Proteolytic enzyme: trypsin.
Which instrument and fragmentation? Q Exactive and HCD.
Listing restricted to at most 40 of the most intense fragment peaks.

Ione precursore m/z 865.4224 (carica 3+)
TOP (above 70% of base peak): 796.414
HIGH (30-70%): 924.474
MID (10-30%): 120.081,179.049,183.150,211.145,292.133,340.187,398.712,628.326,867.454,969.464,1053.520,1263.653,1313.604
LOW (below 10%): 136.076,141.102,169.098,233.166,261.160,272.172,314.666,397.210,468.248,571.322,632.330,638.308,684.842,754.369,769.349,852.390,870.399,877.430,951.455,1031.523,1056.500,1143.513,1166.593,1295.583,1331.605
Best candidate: MHAGQLMTVSSSTPLEGAPAPQMPR (prob. 99%)
PTMs: none
Chemical formula: C109H180N32O35S3
Monoisotopic mass: 2593.2451 Da
Observed mass: 2593.245 Da
Stretches of unproven order: M1-L6, S11-T13, P19-A20, P21-M23, P24-R25
Marked peaks: [(272.172, "y2 +PR"), (628.326, "y5 +PQM"), (314.666, "y5^2"), (796.414, "y7 +PA"), (398.712, "y7^2"), (867.454, "y8 +A"), (924.474, "y9 +G"), (1053.520, "y10 +E"), (1166.593, "y11 +L"), (1263.653, "y12 +P"), (632.330, "y12^2"), (638.308, "b6"), (769.349, "b7 +M"), (870.399, "b8 +T"), (969.464, "b9 +V"), (1056.500, "b10 +S"), (1331.605, "b13 +SST"), (852.390, "b8-H2O"), (951.455, "b9-H2O"), (1313.604, "b13-H2O"), (141.102, "int. AP-CO"), (169.098, "int. AP"), (183.150, "int. PL-CO"), (211.145, "int. PL"), (340.187, "int. PLE"), (397.210, "int. PLEG"), (468.248, "int. PLEGA")]